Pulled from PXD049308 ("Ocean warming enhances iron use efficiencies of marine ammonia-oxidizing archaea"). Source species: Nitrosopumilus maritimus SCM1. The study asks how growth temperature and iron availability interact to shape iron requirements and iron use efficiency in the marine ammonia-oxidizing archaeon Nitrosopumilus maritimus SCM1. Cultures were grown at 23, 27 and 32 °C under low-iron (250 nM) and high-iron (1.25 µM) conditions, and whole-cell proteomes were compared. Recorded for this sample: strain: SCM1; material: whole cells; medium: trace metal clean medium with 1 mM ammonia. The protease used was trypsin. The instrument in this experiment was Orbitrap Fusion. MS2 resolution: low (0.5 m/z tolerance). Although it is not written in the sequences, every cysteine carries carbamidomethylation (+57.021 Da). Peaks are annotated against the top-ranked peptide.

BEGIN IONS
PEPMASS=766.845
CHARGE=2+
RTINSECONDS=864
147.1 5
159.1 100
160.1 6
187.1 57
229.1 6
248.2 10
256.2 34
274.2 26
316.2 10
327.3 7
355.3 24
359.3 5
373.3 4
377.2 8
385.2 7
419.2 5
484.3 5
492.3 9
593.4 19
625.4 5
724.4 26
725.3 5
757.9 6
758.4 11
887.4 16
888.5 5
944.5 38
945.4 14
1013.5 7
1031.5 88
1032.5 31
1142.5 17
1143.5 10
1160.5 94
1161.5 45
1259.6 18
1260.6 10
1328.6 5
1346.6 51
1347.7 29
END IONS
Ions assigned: 147.1 y1 +K; 248.2 y2 +T; 377.2 y3 +E; 492.3 y4 +D; 593.4 y5 +T; 724.4 y6 +M; 887.4 y7 +Y; 944.5 y8 +G; 1031.5 y9 +S; 1160.5 y10 +E; 1259.6 y11 +V; 1346.6 y12 +S; 187.1 b2 +SV; 274.2 b3 +S; 373.3 b4 +V; 359.3 y3-H2O; 1013.5 y9-H2O; 1142.5 y10-H2O; 1328.6 y12-H2O; 256.2 b3-H2O; 355.3 b4-H2O; 484.3 b5-H2O; 159.1 a2; 757.9 prec-H2O++; 725.3 y6 iso1; 888.5 y7 iso1; 945.4 y8 iso1; 1032.5 y9 iso1; 1161.5 y10 iso1; 1260.6 y11 iso1; 1347.7 y12 iso1
Candidate: SVSVESGYMTDETK 99%
PTMs: none
Molecular formula: C63H101N15O27S
Share of listed intensity explained: 92%
Protein match: Large ribosomal subunit protein uL10 (rpl10, A9A578)
Location: 251-264
Measured neutral mass: 1531.675 Da
Order taken from the database: S1-V2